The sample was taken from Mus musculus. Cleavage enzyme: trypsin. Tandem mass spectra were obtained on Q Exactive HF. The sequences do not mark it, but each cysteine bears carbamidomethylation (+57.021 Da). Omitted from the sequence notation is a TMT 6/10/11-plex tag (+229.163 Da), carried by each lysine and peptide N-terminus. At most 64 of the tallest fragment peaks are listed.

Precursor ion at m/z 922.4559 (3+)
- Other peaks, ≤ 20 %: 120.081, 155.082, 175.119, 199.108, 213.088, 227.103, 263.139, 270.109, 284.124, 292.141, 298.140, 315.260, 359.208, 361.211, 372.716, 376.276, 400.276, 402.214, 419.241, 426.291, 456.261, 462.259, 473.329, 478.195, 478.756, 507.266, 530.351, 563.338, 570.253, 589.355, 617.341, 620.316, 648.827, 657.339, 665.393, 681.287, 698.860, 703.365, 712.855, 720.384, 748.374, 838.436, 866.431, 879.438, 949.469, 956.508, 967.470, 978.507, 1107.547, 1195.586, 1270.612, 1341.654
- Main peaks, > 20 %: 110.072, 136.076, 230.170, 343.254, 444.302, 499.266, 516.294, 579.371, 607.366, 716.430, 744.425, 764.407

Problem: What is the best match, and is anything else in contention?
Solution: ITYHPDGPEGQAYEVDFTPPFR
Est. probability: 99%
Lower-ranked matches: none

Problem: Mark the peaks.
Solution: y1 (175.12) | y3 (419.24) | y4 (516.29) | y5 (617.34) | y6 (764.41) | y7 (879.44) | y8 (978.51) | y9 (1107.55) | y10 (1270.61) | y11 (1341.65) | b1 (343.25) | b2 (444.30) | b3 (607.37) | b4 (744.43) | b4^2+ (372.72) | b6 (956.51) | b6^2+ (478.76) | b7^2+ (507.27) | b9^2+ (620.32) | b10^2+ (648.83) | b11^2+ (712.86) | b12^2+ (748.37) | y3-17 (402.21) | y4-17 (499.27) | b2-18 (426.29) | b3-18 (589.36) | a1 (315.26) | a3 (579.37) | a4 (716.43) | int(GP) (155.08) | int(TP) (199.11) | int(PD) (213.09) | int(PE) (227.10) | int(PDG) (270.11) | int(GPE) (284.12) | imm H (110.07) | imm F (120.08) | imm Y (136.08) | whole tag (230.17)

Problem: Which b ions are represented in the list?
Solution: b1, b2, b3, b4, b6, b7, b9, b10, b11 and b12.

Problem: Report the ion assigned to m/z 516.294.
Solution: The peak at m/z 516.294 is the ion y4, which here means the last 4 residues (PPFR), charge 1+.